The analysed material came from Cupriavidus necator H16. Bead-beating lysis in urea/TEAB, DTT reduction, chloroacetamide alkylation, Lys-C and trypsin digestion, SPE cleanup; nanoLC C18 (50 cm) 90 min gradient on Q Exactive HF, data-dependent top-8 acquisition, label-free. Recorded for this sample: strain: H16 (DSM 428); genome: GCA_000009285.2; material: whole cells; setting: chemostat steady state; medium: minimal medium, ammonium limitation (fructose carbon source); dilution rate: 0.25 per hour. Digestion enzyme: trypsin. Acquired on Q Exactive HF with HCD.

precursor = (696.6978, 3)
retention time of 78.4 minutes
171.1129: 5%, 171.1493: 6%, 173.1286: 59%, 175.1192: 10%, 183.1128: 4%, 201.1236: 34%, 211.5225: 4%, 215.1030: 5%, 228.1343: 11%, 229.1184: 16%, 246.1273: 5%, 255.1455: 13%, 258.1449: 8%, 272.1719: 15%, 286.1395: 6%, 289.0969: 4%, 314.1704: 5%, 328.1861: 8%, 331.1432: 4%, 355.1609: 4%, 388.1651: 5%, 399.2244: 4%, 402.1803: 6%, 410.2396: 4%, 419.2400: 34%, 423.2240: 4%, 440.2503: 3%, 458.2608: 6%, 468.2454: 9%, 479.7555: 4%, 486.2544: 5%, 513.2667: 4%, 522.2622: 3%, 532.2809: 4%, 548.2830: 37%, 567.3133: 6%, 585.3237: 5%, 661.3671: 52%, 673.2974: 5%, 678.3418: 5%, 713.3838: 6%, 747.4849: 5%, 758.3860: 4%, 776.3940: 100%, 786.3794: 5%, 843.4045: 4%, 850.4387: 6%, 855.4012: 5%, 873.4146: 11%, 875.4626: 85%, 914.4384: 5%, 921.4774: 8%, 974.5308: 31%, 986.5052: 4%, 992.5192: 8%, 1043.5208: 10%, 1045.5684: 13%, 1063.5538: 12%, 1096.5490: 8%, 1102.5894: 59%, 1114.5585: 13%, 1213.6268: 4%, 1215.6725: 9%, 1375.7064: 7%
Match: SIGN(deam)IVQC(cam)IGAVVDIEFPR - near certain
Mods: deamidation on N4 and carbamidomethylation on C8
Elemental formula: C92H150N24O29S
Precursor error: -0.3 ppm
Backbone bonds with an ion: 16 of 18
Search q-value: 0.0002
Species: Cupriavidus necator
Order not fixed by the main ion series: S1-I2, N4-I5
Fragment annotation:
y1 +R 175.1192
y2 +P 272.1719
y3 +F 419.2400
y4 +E 548.2830
y5 +I 661.3671
y6 +D 776.3940
y7 +V 875.4626
y8 +V 974.5308
y9 +A 1045.5684
y10 +G 1102.5894
y11 +I 1215.6725
y12 +C(cam) 1375.7064
b2 +SI 201.1236
b3 +G 258.1449
b5 +N(deam)I 486.2544
b6 +V 585.3237
b7 +Q 713.3838
b8 +C(cam) 873.4146
b9 +I 986.5052
b10 +G 1043.5208
b11 +A 1114.5585
b12 +V 1213.6268
y2-NH3 255.1455
y6-H2O 758.3860
y18-NH3^2+ 992.5192
b2-H2O 183.1128
b4-H2O 355.1609
b5-H2O 468.2454
b6-H2O 567.3133
b8-H2O 855.4012
b11-H2O 1096.5490
a2 173.1286
a5 458.2608
int. IG 171.1129
int. VD 215.1030
int. VQ 228.1343
int. N(deam)I 229.1184
int. IGN(deam) 286.1395
int. QC(cam) 289.0969
int. VVD 314.1704
int. N(deam)IV 328.1861
int. C(cam)IG 331.1432
int. VQC(cam) 388.1651
int. IGN(deam)I 399.2244
int. QC(cam)I 402.1803